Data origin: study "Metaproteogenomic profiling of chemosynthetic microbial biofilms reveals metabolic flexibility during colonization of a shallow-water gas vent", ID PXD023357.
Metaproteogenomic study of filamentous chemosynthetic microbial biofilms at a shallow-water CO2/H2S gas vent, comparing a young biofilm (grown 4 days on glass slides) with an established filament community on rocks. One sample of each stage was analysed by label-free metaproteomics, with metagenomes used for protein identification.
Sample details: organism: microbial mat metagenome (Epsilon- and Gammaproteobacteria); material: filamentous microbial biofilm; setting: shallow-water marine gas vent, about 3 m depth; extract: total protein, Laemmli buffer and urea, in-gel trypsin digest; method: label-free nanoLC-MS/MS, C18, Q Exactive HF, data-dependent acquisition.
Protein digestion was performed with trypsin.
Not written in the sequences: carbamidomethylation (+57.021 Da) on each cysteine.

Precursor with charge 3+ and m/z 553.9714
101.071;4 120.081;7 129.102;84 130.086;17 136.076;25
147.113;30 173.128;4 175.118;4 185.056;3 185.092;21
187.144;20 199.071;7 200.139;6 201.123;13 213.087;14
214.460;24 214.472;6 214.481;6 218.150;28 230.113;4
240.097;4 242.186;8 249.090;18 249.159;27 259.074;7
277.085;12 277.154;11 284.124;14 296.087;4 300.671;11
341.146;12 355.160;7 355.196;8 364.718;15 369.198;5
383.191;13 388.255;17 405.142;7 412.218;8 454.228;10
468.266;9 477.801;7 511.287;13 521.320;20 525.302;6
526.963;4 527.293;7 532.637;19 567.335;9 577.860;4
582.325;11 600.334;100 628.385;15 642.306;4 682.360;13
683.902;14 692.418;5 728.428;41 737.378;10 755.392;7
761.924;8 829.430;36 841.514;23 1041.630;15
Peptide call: M[+15.9949]EQTLSIIKPDAVAK
Confidence: 99%
Modified residues: oxidation on M1 | Precursor mass error: +0.6 ppm | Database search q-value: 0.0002 | Order not shown by the fragments: M1-E2, P10-D11, A12-V13
Fragment matches: 101.071: immonium Q | 129.102: y1-H2O+ | 130.086: y1-NH3+ | 147.113: y1+ | 200.139: y2-H2O+ | 201.123: y2-NH3+ | 213.087: b2-CH4SO+ | 218.150: y2+ | 230.113: internal-QT | 242.186: internal-IK | 249.090: a2+ | 259.074: b2-H2O+ | 277.085: b2+ | 284.124: internal-PDA | 300.671: y6++ | 341.146: b3-CH4SO+ | 364.718: y7++ | 383.191: internal-PDAV | 388.255: y4+ | 405.142: b3+ | 412.218: internal-KPDA | 454.228: internal-PDAVA | 477.801: y9++ | 521.320: y10++ | 532.637: parent-CH4SO+++ | 577.860: y11++ | 582.325: y6-H2O+ | 600.334: y6+ | 628.385: y12++ | 642.306: b6-CH4SO+ | 683.902: y13-NH3++ | 692.418: y13++ | 728.428: y7+ | 755.392: b7-CH4SO+ | 841.514: y8+ | 1041.630: y10+